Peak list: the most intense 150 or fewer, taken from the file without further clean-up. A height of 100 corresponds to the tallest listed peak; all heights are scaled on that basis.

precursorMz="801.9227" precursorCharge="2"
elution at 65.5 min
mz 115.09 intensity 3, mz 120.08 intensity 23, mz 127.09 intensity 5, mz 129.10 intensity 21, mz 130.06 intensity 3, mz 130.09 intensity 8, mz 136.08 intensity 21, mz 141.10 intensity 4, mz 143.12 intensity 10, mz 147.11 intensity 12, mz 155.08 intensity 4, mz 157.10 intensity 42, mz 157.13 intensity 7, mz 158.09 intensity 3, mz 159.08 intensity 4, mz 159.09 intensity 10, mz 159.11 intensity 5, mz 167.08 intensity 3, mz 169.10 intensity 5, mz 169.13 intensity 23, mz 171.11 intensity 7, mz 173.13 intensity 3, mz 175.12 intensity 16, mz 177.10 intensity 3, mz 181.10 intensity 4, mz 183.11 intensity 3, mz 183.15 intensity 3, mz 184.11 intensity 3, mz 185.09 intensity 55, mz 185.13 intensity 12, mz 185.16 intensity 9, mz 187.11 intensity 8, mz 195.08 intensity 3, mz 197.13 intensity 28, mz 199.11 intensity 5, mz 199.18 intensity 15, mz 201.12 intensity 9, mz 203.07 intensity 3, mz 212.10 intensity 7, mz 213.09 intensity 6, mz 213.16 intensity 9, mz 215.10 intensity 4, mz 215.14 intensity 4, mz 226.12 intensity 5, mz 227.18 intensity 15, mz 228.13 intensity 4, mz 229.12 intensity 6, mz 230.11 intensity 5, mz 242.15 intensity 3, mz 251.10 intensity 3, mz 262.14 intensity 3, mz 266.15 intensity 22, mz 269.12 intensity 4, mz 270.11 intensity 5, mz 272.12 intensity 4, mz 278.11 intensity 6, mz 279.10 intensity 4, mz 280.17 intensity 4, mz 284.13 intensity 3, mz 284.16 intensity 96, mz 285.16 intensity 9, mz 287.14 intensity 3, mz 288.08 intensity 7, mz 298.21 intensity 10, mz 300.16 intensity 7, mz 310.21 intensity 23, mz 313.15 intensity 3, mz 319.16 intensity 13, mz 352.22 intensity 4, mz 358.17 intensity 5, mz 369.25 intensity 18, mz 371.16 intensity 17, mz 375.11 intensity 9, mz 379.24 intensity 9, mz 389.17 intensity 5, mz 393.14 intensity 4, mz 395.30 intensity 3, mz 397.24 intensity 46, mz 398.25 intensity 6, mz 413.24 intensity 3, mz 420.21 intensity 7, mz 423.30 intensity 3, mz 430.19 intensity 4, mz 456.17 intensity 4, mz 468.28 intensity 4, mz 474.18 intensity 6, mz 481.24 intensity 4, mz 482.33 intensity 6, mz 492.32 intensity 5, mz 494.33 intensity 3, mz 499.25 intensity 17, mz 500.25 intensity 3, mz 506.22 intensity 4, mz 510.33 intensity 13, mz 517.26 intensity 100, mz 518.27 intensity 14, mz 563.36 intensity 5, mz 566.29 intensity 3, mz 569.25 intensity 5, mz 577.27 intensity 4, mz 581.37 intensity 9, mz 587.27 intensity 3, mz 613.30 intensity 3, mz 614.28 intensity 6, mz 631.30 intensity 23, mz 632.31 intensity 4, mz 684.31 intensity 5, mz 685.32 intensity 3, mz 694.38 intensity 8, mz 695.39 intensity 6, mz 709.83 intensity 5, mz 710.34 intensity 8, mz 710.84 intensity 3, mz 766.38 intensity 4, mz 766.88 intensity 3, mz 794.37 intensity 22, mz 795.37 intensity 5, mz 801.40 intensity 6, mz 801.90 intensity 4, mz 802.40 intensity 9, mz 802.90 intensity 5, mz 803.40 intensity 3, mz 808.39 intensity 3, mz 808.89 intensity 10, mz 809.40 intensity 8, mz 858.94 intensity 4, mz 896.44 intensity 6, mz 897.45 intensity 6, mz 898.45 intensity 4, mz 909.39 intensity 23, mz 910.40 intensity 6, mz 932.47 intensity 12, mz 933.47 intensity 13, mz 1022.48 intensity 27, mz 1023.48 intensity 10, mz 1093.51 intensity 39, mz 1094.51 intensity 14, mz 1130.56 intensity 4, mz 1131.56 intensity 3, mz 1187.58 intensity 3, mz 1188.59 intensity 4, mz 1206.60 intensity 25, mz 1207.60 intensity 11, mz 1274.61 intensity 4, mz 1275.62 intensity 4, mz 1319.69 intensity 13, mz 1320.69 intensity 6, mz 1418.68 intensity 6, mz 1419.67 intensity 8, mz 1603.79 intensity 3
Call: SPVLLALDYNPTGDK
Match probability: 99%
Formula: C72H115N17O24 | Theoretical neutral mass: 1601.8301 Da | Error: +0.5 ppm | Intensity explained: 71% | Bond coverage: 13 of 14 | Protein's organism: Escherichia coli | Order not shown by the fragments: S1-P2
Ion assignments:
* 147.11 = y1 +K
* 262.14 = y2 +D
* 319.16 = y3 +G
* 420.21 = y4 +T
* 517.26 = y5 +P
* 631.30 = y6 +N
* 794.37 = y7 +Y
* 909.39 = y8 +D
* 1022.48 = y9 +L
* 1093.51 = y10 +A
* 1206.60 = y11 +L
* 1319.69 = y12 +L
* 185.09 = b2 +SP
* 284.16 = b3 +V
* 397.24 = b4 +L
* 510.33 = b5 +L
* 581.37 = b6 +A
* 129.10 = y1-H2O
* 130.09 = y1-NH3
* 499.25 = y5-H2O
* 614.28 = y6-NH3
* 389.17 = y7-NH3^2+
* 1188.59 = y11-H2O
* 167.08 = b2-H2O
* 266.15 = b3-H2O
* 379.24 = b4-H2O
* 492.32 = b5-H2O
* 563.36 = b6-H2O
* 157.10 = a2
* 369.25 = a4
* 482.33 = a5
* 157.13 = internal LA-CO
* 159.08 = internal TG
* 169.13 = internal PV-CO
* 171.11 = internal PT-CO
* 181.10 = internal PT-H2O
* 184.11 = internal NP-CO
* 185.13 = internal LA
* 185.16 = internal VL-CO
* 197.13 = internal PV
* 199.11 = internal PT
* 199.18 = internal LL-CO
* 201.12 = internal LD-CO
* 212.10 = internal NP
* 213.16 = internal VL
* 227.18 = internal LL
* 229.12 = internal LD
* 251.10 = internal DY-CO
* 278.11 = internal YN
* 279.10 = internal DY
* 298.21 = internal LLA
* 300.16 = internal ALD
* 310.21 = internal PVL
* 313.15 = internal NPT
* 371.16 = internal PTGD
* 413.24 = internal LALD
* 423.30 = internal PVLL
* 494.33 = internal PVLLA
* 506.22 = internal LDYN
* 136.08 = imm(Y)
* 285.16 = b3 isotope
* 398.25 = b4 isotope
* 518.27 = y5 isotope
* 632.31 = y6 isotope
* 795.37 = y7 isotope
* 910.40 = y8 isotope
* 1023.48 = y9 isotope
* 1094.51 = y10 isotope
* 1207.60 = y11 isotope
* 1320.69 = y12 isotope

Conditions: The analysed material came from Escherichia coli. The protein sample was treated with trypsin for digestion. Setup: Q Exactive, HCD.